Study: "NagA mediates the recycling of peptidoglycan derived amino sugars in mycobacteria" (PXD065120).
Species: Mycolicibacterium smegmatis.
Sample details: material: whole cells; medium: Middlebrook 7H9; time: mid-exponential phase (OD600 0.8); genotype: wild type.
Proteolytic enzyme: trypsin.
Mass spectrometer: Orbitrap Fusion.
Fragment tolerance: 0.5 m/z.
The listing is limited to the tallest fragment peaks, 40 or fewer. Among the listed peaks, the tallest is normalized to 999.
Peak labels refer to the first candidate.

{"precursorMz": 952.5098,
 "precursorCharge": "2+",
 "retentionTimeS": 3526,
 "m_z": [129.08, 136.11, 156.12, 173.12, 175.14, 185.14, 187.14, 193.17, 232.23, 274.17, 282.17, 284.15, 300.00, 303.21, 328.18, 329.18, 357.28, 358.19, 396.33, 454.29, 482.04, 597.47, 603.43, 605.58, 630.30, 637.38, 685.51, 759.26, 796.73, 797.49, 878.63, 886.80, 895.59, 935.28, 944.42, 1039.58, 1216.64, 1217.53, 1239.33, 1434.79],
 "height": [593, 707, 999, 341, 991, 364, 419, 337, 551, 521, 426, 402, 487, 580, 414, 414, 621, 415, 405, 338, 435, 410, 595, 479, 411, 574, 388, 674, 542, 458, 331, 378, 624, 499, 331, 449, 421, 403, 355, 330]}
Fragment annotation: y1 +H at 156.12, y2 +K at 284.15, y4 +GI at 454.29, y9 at 1039.58, y12 +EHE at 1434.79, b4 at 357.28, a2 at 187.14
Matches:
#1 LTAAIEHELELTEGIKH | high, 99%
Modifications: none | Elemental formula: C84H138N22O28 | Theoretical neutral mass: 1903.0051 Da | Precursor mass error: -0.0 ppm | Intensity explained: 18% | Backbone bonds with an ion: 6 of 16 | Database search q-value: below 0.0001 | Source protein: FeS assembly protein SufD (MSMEI_3044, I7FLB0) | Residues: 387-403 | Species: Mycolicibacterium smegmatis | Observed mass: 1903.005 Da | Order taken from the database: L1-A4, E6-E8, L9-E13, G14-I15